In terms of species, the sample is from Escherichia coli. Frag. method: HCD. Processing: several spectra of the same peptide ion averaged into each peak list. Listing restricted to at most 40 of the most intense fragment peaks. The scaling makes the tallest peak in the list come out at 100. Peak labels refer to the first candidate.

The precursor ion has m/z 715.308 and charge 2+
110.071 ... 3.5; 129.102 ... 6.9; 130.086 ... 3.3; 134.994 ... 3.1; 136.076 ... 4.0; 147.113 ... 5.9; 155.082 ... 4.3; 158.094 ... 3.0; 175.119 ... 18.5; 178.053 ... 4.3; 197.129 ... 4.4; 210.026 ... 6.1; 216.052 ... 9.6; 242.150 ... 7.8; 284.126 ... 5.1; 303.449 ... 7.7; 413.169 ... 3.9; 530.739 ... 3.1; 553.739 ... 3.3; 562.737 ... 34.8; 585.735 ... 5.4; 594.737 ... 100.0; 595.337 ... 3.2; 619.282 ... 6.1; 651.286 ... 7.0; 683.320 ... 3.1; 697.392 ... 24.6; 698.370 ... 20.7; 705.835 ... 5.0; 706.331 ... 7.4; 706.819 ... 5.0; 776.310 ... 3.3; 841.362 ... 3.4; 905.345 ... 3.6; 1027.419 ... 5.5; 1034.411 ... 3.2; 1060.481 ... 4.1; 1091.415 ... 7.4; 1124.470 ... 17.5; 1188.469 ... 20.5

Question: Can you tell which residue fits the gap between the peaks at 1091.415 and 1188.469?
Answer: The difference is 97.054, which corresponds to proline (P), residue mass 97.053.

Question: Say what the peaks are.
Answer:
136.076 immonium Y
155.082 internal PG
158.094 y1-NH3
175.119 y1
242.150 b3
284.126 internal PGE
413.169 internal PGEE
562.737 y10-CH4SO²⁺
585.735 y10-H2O²⁺
594.737 y10²⁺
619.282 y11-CH4SO²⁺
651.286 y11²⁺
683.320 precursor-CH4SO²⁺
776.310 y6
841.362 y7-CH4SO
905.345 y7
1027.419 y9-CH4SO
1091.415 y9
1124.470 y10-CH4SO
1188.469 y10

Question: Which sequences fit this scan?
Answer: GALPGEEM(ox)YM(ox)SGR (secure, 99%)

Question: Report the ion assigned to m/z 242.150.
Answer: The peak at m/z 242.150 belongs to b3, i.e. the first 3 residues (GAL), charge 1+.

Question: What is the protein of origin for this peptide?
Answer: Putative oxidoreductase YgfK (ygfK, Q46811), residues 326 to 338.

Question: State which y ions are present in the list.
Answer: y1, y6, y7, y9, y10 and y11.